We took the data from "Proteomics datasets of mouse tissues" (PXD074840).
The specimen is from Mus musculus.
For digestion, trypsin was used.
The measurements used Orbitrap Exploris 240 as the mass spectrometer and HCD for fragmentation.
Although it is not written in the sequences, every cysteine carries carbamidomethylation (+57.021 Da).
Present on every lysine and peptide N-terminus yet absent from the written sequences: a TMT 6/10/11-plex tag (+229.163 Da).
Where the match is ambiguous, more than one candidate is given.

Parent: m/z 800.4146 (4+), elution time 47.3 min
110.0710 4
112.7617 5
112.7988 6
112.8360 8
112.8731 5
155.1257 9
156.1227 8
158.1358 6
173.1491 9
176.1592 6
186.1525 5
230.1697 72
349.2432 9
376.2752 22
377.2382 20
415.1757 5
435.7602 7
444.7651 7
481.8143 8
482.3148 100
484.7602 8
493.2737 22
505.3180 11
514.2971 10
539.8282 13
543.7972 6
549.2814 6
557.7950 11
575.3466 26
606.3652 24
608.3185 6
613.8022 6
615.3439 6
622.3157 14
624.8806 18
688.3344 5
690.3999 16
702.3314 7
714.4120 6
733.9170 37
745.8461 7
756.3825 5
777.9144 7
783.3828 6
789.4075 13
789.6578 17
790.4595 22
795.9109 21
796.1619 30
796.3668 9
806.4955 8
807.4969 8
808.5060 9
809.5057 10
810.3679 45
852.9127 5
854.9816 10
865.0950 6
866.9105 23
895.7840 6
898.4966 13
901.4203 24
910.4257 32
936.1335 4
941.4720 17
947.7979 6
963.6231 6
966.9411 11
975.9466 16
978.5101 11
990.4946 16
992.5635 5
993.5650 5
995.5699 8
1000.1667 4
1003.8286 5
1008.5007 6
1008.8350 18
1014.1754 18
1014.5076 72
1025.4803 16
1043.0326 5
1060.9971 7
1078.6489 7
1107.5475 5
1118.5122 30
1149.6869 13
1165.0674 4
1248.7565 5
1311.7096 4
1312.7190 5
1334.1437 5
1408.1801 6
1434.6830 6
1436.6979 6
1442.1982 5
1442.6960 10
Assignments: 376.28 y1, 505.32 y2, 606.37 y3, 963.62 y4, 482.31 y4++, 1078.65 y5, 539.83 y5++, 1149.69 y6, 575.35 y6++, 1248.76 y7, 624.88 y7++, 690.40 y8++, 733.92 y9++, 790.46 y10++, 854.98 y11++, 898.50 y12++, 978.51 y13++, 1043.03 y14++, 1107.55 y15++, 1165.07 y16++, 895.78 y19+++, 941.47 y20+++, 377.24 b1, 514.30 b2, 615.34 b3, 714.41 b4, 435.76 b5++, 493.27 b6++, 557.80 b7++, 622.32 b8++, 702.33 b9++, 745.85 b10++, 810.37 b11++, 866.91 b12++, 910.43 b13++, 975.95 b14++, 1025.48 b15++, 1061.00 b16++, 1118.51 b17++, 865.10 b18+++, 484.76 b6-NH3++, 549.28 b7-NH3++, 613.80 b8-NH3++, 901.42 b13-H2O++, 966.94 b14-H2O++, 349.24 a1, 795.91 prec-H2O++++, 796.16 prec-NH3++++, 110.07 imm H, 230.17 intact tag
Potential peptides:
  FHTVRDEECSELSMVADKTEK (99%)
Monoisotopic mass: 3197.6305 Da | Mass error: -0.4 ppm | Matched intensity: 68% | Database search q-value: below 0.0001